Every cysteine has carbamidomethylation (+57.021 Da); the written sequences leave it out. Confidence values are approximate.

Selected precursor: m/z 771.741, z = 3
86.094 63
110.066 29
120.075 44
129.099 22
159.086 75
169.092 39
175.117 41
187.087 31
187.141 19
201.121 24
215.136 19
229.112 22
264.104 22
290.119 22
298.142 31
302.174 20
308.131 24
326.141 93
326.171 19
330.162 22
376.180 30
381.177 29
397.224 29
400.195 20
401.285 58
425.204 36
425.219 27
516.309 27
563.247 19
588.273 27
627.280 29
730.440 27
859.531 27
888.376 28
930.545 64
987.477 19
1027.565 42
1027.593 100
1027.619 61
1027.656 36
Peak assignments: y1 +R (175.117); y3 +LI (401.285); y4 +D (516.309); y6 +TL (730.440); y9 +PAE (1027.565); b3 +STH (326.141); b4 +V (425.219); b5 +Y (588.273); b8 +GQD (888.376); b3-H2O (308.131); b6-H2O (627.280); internal TLD (330.162); internal HVY (400.195); imm. L/I (86.094)
Candidates, best first:
1. STHVYGQDVWLPAETLDLIR: high
Formula: C105H161N27O32
Explained intensity: 37%
Backbone bonds with an ion: 9 of 19
Measured neutral mass: 2312.201 Da

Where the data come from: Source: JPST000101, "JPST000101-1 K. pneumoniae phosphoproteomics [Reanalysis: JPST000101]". The sample under study is from Klebsiella pneumoniae. Peptides were generated by digestion with trypsin. The instrument in this experiment was TripleTOF 5600.